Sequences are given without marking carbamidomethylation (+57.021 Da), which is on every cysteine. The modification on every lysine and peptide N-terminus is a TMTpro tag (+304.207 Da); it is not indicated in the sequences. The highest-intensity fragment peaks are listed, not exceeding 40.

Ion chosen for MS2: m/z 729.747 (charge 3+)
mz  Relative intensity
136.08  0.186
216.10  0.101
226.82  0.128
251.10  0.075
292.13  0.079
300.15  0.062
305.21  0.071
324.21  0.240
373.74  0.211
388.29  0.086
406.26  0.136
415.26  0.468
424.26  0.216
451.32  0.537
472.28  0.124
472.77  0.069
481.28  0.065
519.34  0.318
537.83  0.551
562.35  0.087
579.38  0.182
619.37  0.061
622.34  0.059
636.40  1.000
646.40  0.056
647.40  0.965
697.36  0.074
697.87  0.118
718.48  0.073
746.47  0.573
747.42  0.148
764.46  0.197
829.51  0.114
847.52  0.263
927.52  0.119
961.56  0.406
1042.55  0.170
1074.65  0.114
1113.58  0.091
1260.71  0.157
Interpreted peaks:
y1	451.32
y2	579.38
y3	636.40
y4	764.46
y5	927.52
y6	1042.55
y7	1113.58
b1	406.26
b2	519.34
b3	647.40
b4	746.47
b5	847.52
b6	961.56
b7	1074.65
b9	1260.71
y2-NH3	562.35
y3-NH3	619.37
b5-H2O	829.51
a4	718.48
internal TN	216.10
internal YQ	292.13
internal LAD	300.15
imm. Y	136.08
cleaved tag	305.21
Assignment: TLQVTNLADYQGQK, probability 99%
Mods: only the fixed ones
Elemental formula: C84[13C]14H161N21[15N]4O30
Intensity explained: 69%
From protein: Lipoprotein (Bd2870, Q6MJB1)
Location: 135-148
Organism: Bdellovibrio bacteriovorus
Order taken from the database: none

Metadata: The sample originates from Bdellovibrio bacteriovorus HD100. The peptides result from digestion with trypsin. Tandem mass spectra were obtained on Orbitrap Fusion Lumos.